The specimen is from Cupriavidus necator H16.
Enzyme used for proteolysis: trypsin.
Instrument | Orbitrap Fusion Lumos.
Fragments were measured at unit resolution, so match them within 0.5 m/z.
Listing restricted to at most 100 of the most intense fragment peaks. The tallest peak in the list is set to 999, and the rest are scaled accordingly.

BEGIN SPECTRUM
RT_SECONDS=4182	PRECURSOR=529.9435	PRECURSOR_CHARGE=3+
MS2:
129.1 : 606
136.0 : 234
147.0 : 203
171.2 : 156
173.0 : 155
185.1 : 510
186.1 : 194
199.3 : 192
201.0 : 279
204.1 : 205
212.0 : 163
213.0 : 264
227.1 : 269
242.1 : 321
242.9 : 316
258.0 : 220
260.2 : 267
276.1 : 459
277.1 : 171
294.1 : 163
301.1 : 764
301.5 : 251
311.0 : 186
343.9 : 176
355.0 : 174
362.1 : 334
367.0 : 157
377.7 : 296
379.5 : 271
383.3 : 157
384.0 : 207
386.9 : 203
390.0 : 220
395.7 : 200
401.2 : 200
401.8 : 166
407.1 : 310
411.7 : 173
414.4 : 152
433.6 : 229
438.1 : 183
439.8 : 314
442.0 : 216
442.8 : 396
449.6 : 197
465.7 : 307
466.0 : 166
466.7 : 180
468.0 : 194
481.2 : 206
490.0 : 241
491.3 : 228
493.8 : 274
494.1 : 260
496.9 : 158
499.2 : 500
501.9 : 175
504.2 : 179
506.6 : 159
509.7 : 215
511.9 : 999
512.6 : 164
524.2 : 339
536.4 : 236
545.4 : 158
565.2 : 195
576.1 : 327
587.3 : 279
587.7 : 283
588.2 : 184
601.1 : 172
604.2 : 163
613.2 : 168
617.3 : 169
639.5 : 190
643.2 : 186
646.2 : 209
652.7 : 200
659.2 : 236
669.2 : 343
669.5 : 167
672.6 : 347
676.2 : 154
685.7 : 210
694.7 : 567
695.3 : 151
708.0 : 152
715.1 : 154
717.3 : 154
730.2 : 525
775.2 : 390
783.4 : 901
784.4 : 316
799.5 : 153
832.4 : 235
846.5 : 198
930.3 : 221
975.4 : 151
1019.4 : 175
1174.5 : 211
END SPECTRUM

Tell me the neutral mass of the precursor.
Subtract 1.00728 from the m/z and multiply the result by 3: 1586.809 Da.

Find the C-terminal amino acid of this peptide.
The residue is lysine (K).

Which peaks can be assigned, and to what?
129.1 y1-H2O | 136.0 immonium Y | 147.0 y1 | 204.1 y2 | 301.1 y3 | 407.1 b7++ | 439.8 y11+++ | 499.2 y5 | 524.2 precursor-H2O+++ | 545.4 b9++ | 646.2 y6 | 659.2 y11++ or b6-NH3 | 676.2 b6 | 694.7 y12++ | 730.2 y13++ | 775.2 y7

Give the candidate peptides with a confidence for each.
KAALEYHEFPTPGK, very high, 99%

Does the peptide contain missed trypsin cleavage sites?
Count: 1. Location: after K1.

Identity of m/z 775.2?
The peak at m/z 775.2 is y7: the last 7 residues (EFPTPGK), charge 1+.